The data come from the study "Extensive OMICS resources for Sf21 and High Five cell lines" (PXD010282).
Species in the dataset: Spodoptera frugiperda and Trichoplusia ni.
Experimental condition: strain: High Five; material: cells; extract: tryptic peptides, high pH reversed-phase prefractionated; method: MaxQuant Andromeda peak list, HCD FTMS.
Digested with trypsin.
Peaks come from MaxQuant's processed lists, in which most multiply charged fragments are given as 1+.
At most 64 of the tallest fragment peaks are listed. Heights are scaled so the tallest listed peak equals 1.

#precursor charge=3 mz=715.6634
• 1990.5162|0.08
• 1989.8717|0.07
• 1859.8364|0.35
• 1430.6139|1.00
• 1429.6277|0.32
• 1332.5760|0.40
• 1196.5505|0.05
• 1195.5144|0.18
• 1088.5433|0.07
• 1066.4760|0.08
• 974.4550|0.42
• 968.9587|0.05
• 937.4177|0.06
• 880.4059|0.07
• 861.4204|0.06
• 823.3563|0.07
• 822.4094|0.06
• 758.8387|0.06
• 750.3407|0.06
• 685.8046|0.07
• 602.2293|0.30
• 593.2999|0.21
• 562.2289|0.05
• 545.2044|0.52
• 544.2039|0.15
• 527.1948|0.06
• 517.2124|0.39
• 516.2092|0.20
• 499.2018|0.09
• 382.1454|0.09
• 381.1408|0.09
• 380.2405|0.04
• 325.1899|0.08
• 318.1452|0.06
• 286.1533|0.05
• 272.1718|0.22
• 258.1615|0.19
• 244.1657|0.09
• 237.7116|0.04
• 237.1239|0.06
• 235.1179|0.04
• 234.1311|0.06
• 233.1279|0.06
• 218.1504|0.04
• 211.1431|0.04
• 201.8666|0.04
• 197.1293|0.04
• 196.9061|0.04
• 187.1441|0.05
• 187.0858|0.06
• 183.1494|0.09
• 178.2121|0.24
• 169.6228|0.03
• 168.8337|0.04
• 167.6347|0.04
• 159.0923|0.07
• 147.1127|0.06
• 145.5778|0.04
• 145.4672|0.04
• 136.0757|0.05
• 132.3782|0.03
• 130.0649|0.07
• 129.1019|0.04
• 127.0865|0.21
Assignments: none made
ID: no peptide assigned